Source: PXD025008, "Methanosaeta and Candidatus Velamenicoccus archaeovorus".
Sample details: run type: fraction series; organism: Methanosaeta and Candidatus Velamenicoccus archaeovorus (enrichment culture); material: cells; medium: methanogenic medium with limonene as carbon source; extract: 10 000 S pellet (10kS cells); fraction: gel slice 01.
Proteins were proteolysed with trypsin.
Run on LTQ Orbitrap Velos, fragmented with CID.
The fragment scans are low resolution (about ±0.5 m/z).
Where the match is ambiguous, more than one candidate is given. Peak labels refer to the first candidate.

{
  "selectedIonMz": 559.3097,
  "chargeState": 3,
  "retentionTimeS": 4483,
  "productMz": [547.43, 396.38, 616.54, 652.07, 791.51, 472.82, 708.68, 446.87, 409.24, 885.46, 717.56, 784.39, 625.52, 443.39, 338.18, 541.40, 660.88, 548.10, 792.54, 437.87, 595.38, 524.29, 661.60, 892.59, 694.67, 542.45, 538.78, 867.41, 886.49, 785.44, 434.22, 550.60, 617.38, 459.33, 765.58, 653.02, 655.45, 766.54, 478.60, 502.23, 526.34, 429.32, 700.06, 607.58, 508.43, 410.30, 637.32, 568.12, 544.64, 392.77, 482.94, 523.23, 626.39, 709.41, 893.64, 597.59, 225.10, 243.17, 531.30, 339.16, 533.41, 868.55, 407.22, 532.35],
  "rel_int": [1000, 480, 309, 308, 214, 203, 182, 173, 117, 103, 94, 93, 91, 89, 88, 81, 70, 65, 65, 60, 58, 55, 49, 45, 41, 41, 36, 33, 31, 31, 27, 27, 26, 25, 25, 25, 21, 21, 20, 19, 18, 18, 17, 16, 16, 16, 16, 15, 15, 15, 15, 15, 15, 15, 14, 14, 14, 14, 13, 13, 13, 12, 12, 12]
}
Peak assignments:
y5 595.38
y7 791.51
y7^2 396.38
y8 892.59
y8^2 446.87
y11^2 625.52
y12^2 660.88
y13^2 717.56
b6 655.45
b7 784.39
b8 885.46
b8^2 443.39
b10^2 541.40
y8-H2O^2 437.87
y11-H2O^2 616.54
y12-H2O^2 652.07
b3-H2O 338.18
b4-H2O 409.24
b5-H2O 524.29
b8-H2O^2 434.22
y13-H2O^2 or b13^2 708.68
b4-H2O+i 410.30
b7+i 785.44
y7+i 792.54
b8+i 886.49
y8+i 893.64
Peptide call: EILADLETPVSTFLK
Conf.: 99%
PTMs: none
Formula: C77H126N16O25
Intensity explained: 60%
Bond coverage: 7 of 14
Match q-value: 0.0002
Order not fixed by the main ion series: E1-I2, D5-L6, P9-V10, S11-K15